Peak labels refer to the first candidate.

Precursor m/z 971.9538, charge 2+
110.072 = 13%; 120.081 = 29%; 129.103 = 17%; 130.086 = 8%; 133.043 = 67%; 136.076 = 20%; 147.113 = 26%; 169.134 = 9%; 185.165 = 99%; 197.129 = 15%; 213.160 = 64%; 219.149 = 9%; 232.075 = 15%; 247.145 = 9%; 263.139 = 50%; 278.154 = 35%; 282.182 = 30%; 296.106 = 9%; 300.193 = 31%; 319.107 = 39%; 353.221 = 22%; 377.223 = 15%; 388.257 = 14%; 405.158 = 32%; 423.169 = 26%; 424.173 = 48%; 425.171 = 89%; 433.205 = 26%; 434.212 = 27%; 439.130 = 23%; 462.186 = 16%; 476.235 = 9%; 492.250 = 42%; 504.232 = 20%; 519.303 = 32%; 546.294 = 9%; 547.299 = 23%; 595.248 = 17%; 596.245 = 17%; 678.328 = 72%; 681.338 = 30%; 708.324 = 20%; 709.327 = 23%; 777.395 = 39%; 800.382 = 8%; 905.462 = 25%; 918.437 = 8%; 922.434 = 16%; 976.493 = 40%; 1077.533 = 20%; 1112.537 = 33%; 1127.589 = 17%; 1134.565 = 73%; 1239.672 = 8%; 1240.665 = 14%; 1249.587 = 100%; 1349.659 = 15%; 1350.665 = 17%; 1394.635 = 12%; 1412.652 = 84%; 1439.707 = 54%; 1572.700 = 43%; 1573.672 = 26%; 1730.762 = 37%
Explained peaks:
- 147.113: y1
- 278.154: y2
- 377.223: y3
- 492.250: y4
- 678.328: y5
- 777.395: y6
- 905.462: y7
- 976.493: y8
- 1077.533: y9
- 1134.565: y10
- 1249.587: y11
- 1412.652: y12
- 1572.700: y13
- 1730.762: y15
- 213.160: b2
- 300.193: b3
- 129.103: y1-H2O
- 130.086: y1-NH3
- 1394.635: y12-H2O
- 282.182: b3-H2O
- 353.221: b4-H2O
- 185.165: a2
- 232.075: internal AC[+57.0215]
- 319.107: internal SAC[+57.0215]
- 439.130: internal C[+57.0215]YD
- 133.043: C(cam) immonium
- 136.076: Y immonium
Hits:
- LVSAC[+57.0215]YDGTAQVWDVMK, probability 99%
Modifications: carbamidomethylation on C5
Elemental formula: C85H131N21O27S2
Calculated mass: 1941.8965 Da
Mass error: -1.8 ppm
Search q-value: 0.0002
From protein: Gem nuclear organelle associated protein 5 (GEMIN5, A0A8V0YL91)
Protein's organism: Gallus gallus
Measured neutral mass: 1941.893 Da
Residues the ladder does not order: L1-V2

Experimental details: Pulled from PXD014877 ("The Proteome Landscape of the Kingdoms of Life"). Sample details: organism: Gallus gallus; fraction: high-pH fraction 7. The digesting enzyme was trypsin. Setup: Q Exactive, HCD.